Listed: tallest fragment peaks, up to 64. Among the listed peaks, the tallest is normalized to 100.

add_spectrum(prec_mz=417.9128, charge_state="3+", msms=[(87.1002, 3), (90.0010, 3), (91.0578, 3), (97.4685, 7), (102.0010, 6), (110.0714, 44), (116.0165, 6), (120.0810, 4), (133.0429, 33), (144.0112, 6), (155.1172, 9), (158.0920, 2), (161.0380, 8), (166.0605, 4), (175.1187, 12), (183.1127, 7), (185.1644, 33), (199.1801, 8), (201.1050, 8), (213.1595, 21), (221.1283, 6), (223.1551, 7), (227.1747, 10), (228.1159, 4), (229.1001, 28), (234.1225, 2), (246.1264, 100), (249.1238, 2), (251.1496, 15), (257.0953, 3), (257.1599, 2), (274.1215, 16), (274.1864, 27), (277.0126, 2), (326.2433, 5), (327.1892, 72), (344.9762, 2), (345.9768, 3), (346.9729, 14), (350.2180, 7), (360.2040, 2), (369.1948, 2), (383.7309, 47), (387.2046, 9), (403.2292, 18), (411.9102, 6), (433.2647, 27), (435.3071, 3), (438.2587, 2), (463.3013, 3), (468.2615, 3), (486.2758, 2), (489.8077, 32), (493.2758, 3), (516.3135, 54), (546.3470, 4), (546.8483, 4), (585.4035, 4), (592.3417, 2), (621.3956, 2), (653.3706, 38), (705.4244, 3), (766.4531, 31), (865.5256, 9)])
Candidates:
- C[Carbamidomethyl]LLVLHLEVR [0.99]
Modified residues: carbamidomethylation on C1
Formula: C56H98N16O14S
Precursor mass error: -0.3 ppm
Matched intensity: 82%
Measured neutral mass: 1250.717 Da
Matched peaks: 110.0714 -> immonium H, 133.0429 -> a1, 158.0920 -> y1-NH3, 175.1187 -> y1, 185.1644 -> internal LV-CO, 199.1801 -> internal LL-CO, 213.1595 -> internal LV, 223.1551 -> internal LH-CO, 227.1747 -> internal LL, 246.1264 -> a2, 251.1496 -> internal LH, 257.1599 -> y2-NH3, 274.1215 -> b2, 274.1864 -> y2, 326.2433 -> internal LLV, 327.1892 -> y5 2+, 350.2180 -> internal VLH, 369.1948 -> b3-H2O, 383.7309 -> y6 2+, 387.2046 -> b3, 403.2292 -> y3, 411.9102 -> precursor-H2O 3+, 433.2647 -> y7 2+, 463.3013 -> internal LVLH, 468.2615 -> b4-H2O, 486.2758 -> b4, 489.8077 -> y8 2+, 493.2758 -> internal LHLE, 516.3135 -> y4, 546.3470 -> y9 2+, 546.8483 -> y9 2+ isotope, 653.3706 -> y5, 766.4531 -> y6, 865.5256 -> y7

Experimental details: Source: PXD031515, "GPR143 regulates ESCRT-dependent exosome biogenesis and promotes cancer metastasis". Biological source: Homo sapiens. MS/MS acquired on Q Exactive.